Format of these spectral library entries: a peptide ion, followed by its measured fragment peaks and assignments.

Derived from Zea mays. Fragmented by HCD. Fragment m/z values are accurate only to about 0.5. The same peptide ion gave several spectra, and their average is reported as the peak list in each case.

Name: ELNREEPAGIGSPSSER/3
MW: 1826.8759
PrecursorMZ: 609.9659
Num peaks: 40
129.4 77
143.1 84
157.1 71 y1-18
171.2 54
175.1 145 y1
215.1 61 a2
226.2 99 b2-17
288.2 169 y5(2+)
311.3 56
434.6 58
478.3 131 y4
498.8 87 b9(2+)
558.3 62 y5-17
575.4 486 y5
576.4 104 y5 isotope
624.4 58 b5-18
642.5 56 b5
662.4 195 y6
663.4 55 y6 isotope
701.4 123 y7-18
719.4 999 y7
720.4 215 y7 isotope
743.5 79 a6
753.5 166 b6-18
754.4 72
771.5 309 b6
772.5 95 b6 isotope
793.7 59 y15(2+)
832.6 73 y8
871.5 54 y9-18
889.5 220 y9
890.5 71 y9 isotope
911.6 77
939.6 130 b8
960.6 67 y10
968.6 77
978.6 146 b9-18
979.6 65 b9-18 isotope
996.6 623 b9
997.6 238 b9 isotope
Assignment confidence: 99%

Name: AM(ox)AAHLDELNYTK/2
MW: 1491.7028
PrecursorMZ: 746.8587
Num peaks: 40
129.3 210 y1-18
136.0 227 imm Y
138.1 92
147.1 76 y1
155.1 264
204.1 155
207.1 98
219.2 72 b2
226.2 74
248.2 78 y2
290.2 76 b3
302.1 203
315.2 70
332.2 121
345.2 73
373.2 97
431.3 59
434.3 88
567.1 88 y9(2+)
603.6 61
612.5 999
613.4 68
621.5 138
638.5 62 y5
715.2 174
726.0 99
851.5 309
852.4 78
864.5 75 y7-18
882.5 79 y7
922.5 325
923.5 109
995.5 80 y8
1069.5 150
1070.6 69
1126.6 303
1127.6 113
1132.6 83 y9
1133.7 59 y9 isotope
1223.6 92
Assignment confidence: 99%